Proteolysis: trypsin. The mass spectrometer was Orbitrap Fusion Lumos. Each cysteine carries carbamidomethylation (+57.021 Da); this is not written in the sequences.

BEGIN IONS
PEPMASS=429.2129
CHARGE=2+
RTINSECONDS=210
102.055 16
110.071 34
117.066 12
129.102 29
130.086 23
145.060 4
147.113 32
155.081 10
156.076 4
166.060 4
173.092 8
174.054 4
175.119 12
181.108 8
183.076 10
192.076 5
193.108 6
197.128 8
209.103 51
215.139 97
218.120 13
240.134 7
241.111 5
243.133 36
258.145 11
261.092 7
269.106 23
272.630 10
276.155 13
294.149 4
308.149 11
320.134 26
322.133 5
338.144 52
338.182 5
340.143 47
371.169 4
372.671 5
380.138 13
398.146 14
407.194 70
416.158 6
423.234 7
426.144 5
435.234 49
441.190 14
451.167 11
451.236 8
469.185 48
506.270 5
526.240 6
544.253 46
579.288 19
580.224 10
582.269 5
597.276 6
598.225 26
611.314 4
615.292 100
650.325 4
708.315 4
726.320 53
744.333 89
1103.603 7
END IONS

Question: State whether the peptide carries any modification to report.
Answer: No.

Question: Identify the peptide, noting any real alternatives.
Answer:
#1 LEAHMEK | 99%

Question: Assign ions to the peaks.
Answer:
147.113 y1+
276.155 y2+
407.194 y3+
544.253 y4+
272.630 y4++
615.292 y5+
308.149 y5++
744.333 y6+
372.671 y6++
243.133 b2+
582.269 b5+
129.102 y1-H2O+
130.086 y1-NH3+
258.145 y2-H2O+
526.240 y4-H2O+
597.276 y5-H2O+
726.320 y6-H2O+
215.139 a2+
181.108 internal AH-CO
209.103 internal AH
241.111 internal HM-CO
261.092 internal ME
269.106 internal HM
320.134 internal EAH-H2O
338.144 internal EAH
340.143 internal AHM
380.138 internal HME-H2O
398.146 internal HME
469.185 internal EAHM
102.055 imm(E)
110.071 imm(H)

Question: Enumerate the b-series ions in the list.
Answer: b2 and b5.

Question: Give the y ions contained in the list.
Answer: y1, y2, y3, y4, y5 and y6.

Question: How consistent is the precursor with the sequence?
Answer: Using the theoretical m/z of 429.2129, one obtains an error of 0.0 ppm.

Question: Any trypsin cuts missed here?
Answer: Count: 0.